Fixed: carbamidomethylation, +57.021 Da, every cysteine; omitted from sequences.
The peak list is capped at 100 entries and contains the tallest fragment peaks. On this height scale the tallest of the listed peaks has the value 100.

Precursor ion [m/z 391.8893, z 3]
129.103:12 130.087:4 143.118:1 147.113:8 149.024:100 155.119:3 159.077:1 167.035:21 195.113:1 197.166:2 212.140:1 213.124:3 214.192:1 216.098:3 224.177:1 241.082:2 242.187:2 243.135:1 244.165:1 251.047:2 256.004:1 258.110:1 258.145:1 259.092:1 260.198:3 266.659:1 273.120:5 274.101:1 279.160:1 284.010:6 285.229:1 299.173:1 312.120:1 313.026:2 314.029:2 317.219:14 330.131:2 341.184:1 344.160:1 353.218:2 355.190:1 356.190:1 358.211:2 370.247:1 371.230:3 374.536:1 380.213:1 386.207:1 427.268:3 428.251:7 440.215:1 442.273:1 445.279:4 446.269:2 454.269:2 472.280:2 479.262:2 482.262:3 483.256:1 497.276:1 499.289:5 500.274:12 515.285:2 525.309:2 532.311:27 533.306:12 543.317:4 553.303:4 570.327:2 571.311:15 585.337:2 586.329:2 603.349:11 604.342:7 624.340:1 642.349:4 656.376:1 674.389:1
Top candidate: KIQ[+0.9840]EAASQGLK 0.99
Mods: deamidation on Q3
Elemental formula: C50H88N14O18
Theoretical neutral mass: 1172.6401 Da
Mass error: +5.1 ppm
Explained intensity: 45%
From protein: Raftlin (RFTN1, Q14699)
Taxon: Homo sapiens
Observed mass: 1172.646 Da
Ion assignments:
ion	m/z
y1-H2O	129.10
y1-NH3	130.09
y1	147.11
a2	214.19
b2-H2O	224.18
b2	242.19
y5-NH3(2+)	258.15
y2	260.20
y5(2+)	266.66
internal SQG	273.12
internal QGL	299.17
internal Q[+0.9840]EA-H2O	312.12
y3	317.22
internal Q[+0.9840]EA	330.13
internal ASQG	344.16
b3-H2O	353.22
b7-H2O(2+)	356.19
b3	371.23
internal SQGL	386.21
y4-H2O	427.27
y4-NH3	428.25
y4	445.28
a4	472.28
b4-H2O	482.26
b4	500.27
y5-NH3	515.29
y5	532.31
a5	543.32
b5-H2O	553.30
b5	571.31
y6-H2O	585.34
y6	603.35
b6-H2O	624.34
b6	642.35
y7-H2O	656.38
y7	674.39

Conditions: Species of origin: Homo sapiens. The enzyme used for digestion was trypsin. Ion dissociation was performed by HCD.